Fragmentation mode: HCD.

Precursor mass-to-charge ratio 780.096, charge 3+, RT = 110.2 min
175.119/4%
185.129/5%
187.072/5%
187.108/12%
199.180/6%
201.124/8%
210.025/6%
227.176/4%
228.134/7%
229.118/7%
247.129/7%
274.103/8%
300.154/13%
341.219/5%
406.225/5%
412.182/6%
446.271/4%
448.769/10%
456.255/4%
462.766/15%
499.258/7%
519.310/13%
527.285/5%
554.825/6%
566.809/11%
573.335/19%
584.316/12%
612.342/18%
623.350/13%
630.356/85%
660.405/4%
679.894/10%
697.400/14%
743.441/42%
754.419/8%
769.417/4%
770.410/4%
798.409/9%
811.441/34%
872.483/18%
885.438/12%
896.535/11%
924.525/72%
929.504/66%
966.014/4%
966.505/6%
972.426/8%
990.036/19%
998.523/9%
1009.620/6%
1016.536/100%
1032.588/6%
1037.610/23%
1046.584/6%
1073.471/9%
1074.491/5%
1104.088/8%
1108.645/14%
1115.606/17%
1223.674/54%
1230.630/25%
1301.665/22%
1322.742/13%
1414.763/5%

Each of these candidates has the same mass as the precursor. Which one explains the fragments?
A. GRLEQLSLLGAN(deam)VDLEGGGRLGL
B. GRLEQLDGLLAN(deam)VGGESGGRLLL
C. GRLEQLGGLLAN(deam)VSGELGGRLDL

C, namely GRLEQLGGLLAN(deam)VSGELGGRLDL.

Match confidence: almost certain, 99%
Interpreted peaks:
int. LA 185.129
int. AN(deam) 187.072
int. VS 187.108
int. LL-CO 199.180
int. LL 227.176
int. LGG 228.134
y2-H2O 229.118
y2 247.129
int. SGE 274.103
int. LAN(deam) 300.154
int. LGGL 341.219
b8^2 406.225
b4 456.255
b9^2 462.766
b10^2 519.310
b11^2 554.825
y5 573.335
b5 584.316
b12^2 612.342
y6 630.356
b6 697.400
y7 743.441
b7 754.419
b8 811.441
y8 872.483
a9 896.535
b9 924.525
y9 929.504
b20^2 990.036
y10-H2O 998.523
a10 1009.620
y10 1016.536
b10 1037.610
b21^2 1046.584
b22^2 1104.088
b11 1108.645
y11 1115.606
b12 1223.674
y12 1230.630
y13 1301.665
b13 1322.742
y14 1414.763